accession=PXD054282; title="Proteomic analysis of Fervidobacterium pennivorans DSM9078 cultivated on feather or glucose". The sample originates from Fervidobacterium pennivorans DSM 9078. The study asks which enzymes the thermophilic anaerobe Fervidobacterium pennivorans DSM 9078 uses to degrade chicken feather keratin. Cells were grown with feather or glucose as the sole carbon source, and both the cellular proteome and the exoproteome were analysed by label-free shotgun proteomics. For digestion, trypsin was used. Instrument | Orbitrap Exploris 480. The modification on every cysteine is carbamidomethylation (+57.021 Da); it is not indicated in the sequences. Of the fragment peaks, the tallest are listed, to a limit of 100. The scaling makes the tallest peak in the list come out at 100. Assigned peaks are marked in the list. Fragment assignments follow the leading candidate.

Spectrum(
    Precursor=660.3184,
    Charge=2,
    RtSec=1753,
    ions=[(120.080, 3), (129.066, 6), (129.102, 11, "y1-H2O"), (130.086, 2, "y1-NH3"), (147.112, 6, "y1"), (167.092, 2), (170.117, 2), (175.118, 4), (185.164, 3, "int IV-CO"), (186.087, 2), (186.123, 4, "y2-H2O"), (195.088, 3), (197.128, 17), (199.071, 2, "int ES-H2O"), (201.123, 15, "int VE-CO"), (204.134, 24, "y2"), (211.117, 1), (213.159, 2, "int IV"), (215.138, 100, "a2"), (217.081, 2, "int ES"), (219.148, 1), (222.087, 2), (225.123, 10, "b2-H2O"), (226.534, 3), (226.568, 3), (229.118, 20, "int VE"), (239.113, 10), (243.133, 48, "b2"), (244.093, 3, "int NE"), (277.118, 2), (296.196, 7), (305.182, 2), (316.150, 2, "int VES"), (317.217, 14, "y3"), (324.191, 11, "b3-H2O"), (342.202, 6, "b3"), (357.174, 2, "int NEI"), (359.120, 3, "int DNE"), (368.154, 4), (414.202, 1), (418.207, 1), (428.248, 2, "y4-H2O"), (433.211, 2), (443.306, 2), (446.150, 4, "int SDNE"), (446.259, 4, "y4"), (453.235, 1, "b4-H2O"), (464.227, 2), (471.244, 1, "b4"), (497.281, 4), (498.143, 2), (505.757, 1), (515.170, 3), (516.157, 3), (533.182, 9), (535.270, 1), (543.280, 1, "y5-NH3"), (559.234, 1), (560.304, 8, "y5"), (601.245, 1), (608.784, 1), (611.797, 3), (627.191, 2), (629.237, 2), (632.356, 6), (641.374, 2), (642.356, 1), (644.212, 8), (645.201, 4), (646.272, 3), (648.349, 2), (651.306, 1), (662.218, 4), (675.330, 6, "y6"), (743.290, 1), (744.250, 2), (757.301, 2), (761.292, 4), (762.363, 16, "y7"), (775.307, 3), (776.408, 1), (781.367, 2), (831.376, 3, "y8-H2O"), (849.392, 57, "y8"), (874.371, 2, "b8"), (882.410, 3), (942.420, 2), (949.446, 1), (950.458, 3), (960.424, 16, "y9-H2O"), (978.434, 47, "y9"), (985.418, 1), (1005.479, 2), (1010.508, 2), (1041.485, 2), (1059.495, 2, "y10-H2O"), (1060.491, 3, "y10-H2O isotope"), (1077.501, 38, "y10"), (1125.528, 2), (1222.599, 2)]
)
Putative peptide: EIVESSDNEIGK [near certain]
Molecular formula: C54H90N14O24 | Share of listed intensity explained: 73% | Protein: sucrose-phosphate synthase (Ferpe_0508, H9UAV3) | Observed mass: 1318.622 Da